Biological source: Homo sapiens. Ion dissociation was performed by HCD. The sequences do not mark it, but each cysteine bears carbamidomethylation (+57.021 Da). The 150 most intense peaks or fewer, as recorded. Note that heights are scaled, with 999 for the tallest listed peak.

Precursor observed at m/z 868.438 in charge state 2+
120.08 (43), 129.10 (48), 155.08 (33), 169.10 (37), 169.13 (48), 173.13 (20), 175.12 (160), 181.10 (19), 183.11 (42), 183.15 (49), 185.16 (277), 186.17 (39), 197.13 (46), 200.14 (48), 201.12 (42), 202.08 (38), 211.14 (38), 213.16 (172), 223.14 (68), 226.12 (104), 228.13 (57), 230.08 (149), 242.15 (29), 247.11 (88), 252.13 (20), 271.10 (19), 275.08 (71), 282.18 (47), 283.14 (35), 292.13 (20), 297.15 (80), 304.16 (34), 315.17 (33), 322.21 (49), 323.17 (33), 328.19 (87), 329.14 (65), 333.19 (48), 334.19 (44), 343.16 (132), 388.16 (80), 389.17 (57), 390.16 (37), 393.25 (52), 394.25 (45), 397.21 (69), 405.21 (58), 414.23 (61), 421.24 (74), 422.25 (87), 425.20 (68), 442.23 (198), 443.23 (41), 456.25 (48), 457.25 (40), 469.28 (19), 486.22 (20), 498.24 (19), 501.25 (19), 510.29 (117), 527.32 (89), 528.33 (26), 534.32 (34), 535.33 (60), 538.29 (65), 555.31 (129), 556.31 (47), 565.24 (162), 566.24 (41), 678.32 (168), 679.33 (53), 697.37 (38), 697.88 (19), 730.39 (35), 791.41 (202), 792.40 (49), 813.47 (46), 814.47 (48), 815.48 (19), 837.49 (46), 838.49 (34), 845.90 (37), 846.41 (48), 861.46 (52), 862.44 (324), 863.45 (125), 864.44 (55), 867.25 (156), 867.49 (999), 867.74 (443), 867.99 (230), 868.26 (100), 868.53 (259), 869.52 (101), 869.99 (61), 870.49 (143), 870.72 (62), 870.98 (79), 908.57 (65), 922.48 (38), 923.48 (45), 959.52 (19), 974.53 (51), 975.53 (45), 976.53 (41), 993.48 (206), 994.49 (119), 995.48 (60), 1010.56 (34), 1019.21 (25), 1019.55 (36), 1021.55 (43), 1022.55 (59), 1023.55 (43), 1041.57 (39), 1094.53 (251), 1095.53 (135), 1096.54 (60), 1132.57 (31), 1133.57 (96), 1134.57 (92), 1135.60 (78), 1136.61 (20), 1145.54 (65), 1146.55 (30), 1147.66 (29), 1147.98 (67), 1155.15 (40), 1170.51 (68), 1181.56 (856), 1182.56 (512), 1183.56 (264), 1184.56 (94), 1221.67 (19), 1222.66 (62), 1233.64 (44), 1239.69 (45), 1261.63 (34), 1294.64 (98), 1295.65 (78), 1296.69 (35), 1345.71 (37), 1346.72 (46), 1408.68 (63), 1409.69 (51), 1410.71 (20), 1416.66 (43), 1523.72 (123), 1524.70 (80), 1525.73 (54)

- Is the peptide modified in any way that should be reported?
  No reportable modification.

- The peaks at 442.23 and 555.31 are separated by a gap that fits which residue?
  Gap 113.08: leucine or isoleucine (L/I), residue mass 113.08.

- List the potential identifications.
  LVDNISTMALLCTER (99%)

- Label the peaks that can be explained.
  175.12: y1, 304.16: y2, 405.21: y3, 565.24: y4, 678.32: y5, 791.41: y6, 862.44: y7, 993.48: y8, 1094.53: y9, 1181.56: y10, 1294.64: y11, 1408.68: y12, 1523.72: y13, 213.16: b2, 328.19: b3, 442.23: b4, 555.31: b5, 425.20: b4-NH3, 538.29: b5-NH3, 185.16: a2, 414.23: a4, 527.32: a5, 173.13: int IS-CO, 183.11: int IS-H2O, 200.14: int NI-CO, 201.12: int IS, 202.08: int DN-CO, 228.13: int NI, 230.08: int DN, 297.15: int NIS-H2O, 315.17: int NIS, 329.14: int VDN, 343.16: int DNI, 186.17: a2 isotope, 443.23: b4 isotope, 528.33: a5 isotope, 556.31: b5 isotope, 566.24: y4 isotope, 792.40: y6 isotope, 863.45: y7 isotope, 994.49: y8 isotope, 1095.53: y9 isotope, 1096.54: y9 2nd isotope, 1182.56: y10 isotope, 1183.56: y10 2nd isotope, 1184.56: y10 3rd isotope, 1295.65: y11 isotope, 1409.69: y12 isotope

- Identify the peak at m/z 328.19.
  The signal at m/z 328.19 corresponds to b3, namely the first 3 residues (LVD), charge 1+.

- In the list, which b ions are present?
  b2, b3, b4 and b5.

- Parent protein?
  Acyl-coenzyme A thioesterase 13 (ACOT13, Q9NPJ3), residues 63 to 77.